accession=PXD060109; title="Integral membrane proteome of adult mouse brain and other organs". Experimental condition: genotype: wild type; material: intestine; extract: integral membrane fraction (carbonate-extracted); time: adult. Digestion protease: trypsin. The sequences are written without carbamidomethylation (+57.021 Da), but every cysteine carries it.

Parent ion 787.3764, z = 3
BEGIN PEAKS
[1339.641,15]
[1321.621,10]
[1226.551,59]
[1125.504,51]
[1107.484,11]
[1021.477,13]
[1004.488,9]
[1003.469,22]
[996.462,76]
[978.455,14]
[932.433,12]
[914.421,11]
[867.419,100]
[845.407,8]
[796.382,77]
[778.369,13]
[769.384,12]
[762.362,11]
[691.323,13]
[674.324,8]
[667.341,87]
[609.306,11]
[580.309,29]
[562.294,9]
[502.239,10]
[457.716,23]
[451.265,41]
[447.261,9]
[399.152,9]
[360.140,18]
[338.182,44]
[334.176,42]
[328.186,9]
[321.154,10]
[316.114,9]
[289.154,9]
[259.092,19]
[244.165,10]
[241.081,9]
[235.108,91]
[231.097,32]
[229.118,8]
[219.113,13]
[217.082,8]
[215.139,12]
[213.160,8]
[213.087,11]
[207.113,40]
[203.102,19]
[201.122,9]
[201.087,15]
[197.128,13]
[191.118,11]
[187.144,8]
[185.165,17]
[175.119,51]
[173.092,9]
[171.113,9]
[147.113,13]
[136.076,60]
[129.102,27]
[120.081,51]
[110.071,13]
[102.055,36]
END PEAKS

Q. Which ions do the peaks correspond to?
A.
m/z 175.119: y1 +R
m/z 338.182: y2 +Y
m/z 451.265: y3 +L
m/z 580.309: y4 +E
m/z 667.341: y5 +S
m/z 796.382: y6 +E
m/z 867.419: y7 +A
m/z 996.462: y8 +E
m/z 1125.504: y9 +E
m/z 1226.551: y10 +T
m/z 1339.641: y11 +L
m/z 235.108: b2 +YA
m/z 334.176: b3 +V
m/z 447.261: b4 +L
m/z 691.323: b6 +DE
m/z 762.362: b7 +A
m/z 1021.477: b10 +TSA
m/z 321.154: y2-NH3
m/z 562.294: y4-H2O
m/z 778.369: y6-H2O
m/z 978.455: y8-H2O
m/z 1107.484: y9-H2O
m/z 1321.621: y11-H2O
m/z 845.407: b8-H2O
m/z 932.433: b9-H2O
m/z 1003.469: b10-H2O
m/z 207.113: a2
m/z 171.113: int AV
m/z 173.092: int AT
m/z 185.165: int VL-CO
m/z 187.144: int LT-CO
m/z 197.128: int LT-H2O
m/z 201.087: int EA
m/z 201.122: int LD-CO
m/z 203.102: int TE-CO
m/z 213.087: int TE-H2O
m/z 213.160: int VL
m/z 215.139: int LT
m/z 217.082: int ES
m/z 229.118: int LD
m/z 231.097: int TE
m/z 241.081: int EE-H2O
m/z 259.092: int EE
m/z 316.114: int DEA
m/z 328.186: int VLD
m/z 360.140: int TEE
m/z 102.055: E immonium
m/z 136.076: Y immonium

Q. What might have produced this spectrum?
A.
* YAVLDEATSALTEEAESELYR - near certain, 99%